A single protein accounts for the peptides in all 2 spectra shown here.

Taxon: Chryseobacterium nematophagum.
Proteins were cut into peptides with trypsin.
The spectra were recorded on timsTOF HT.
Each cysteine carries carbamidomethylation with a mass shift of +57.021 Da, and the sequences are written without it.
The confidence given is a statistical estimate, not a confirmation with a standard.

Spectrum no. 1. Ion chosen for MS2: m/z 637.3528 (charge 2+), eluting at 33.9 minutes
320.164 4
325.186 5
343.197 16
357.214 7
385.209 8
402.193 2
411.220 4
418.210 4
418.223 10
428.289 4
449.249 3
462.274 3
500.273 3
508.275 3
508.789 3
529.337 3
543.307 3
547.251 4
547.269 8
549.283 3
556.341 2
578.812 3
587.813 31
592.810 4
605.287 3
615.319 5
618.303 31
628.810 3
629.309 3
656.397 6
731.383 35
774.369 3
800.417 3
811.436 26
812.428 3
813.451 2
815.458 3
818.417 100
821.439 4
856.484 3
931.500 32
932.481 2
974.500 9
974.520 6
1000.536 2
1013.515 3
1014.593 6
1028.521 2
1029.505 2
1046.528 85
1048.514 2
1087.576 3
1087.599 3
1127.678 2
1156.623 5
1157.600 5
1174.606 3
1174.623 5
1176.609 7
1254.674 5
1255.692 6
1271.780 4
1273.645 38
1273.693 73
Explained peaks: 818.417: y7 | 1046.528: y9 | 1273.693: p | 731.383: y6 | 931.500: y8 | 618.303: y5 | 587.813: y10^2 | 343.197: b3 | 418.223: y3 | 547.269: y4 | 357.214: KDI internal | 656.397: b6 | 1157.600: y10-NH3 | 325.186: b3-H2O | 1174.623: y10 | 1156.623: y10-H2O | 543.307: b5 | 578.812: y10-H2O^2 | 856.484: b8 | 800.417: y7-H2O | 1028.521: y9-H2O | 1029.505: y9-NH3
Candidate sequences: {"VKDISLAEWGR": "99%"}

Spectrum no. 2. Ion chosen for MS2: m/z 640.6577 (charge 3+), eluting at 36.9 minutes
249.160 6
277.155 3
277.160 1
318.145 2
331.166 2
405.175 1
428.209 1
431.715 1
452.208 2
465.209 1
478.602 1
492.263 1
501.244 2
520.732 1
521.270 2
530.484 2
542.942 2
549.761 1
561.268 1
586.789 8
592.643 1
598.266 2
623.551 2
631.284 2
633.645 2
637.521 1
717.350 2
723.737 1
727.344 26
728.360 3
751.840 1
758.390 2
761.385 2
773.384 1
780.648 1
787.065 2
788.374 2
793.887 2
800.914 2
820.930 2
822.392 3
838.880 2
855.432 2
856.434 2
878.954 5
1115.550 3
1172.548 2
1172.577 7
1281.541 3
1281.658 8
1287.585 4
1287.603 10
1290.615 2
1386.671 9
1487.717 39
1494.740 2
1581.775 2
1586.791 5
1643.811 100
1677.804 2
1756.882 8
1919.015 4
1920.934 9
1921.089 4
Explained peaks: 1643.811: y14 | 1487.717: y12 | 727.344: y5 | 1287.603: y10 | 1386.671: y11 | 586.789: y9^2 | 1756.882: y15 | 1172.577: y9 | 249.160: a2 | 878.954: y15^2 | 1586.791: y13 | 1115.550: y8 | 277.155: b2 | 822.392: y14^2 | 855.432: y6 | 793.887: y13^2 | 501.244: y3 | 318.145: GPY internal | 549.761: y8-NH3^2
Candidate sequences: {"YIGVTVDGPYKPEYYR": "99%"}

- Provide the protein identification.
  Adenosylhomocysteinase (ahcY, A0A3M7TG64).

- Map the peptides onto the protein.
  VKDISLAEWGR (12-22), YIGVTVDGPYKPEYYR (421-436).

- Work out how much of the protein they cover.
  Coverage = 27/437 residues = 6%.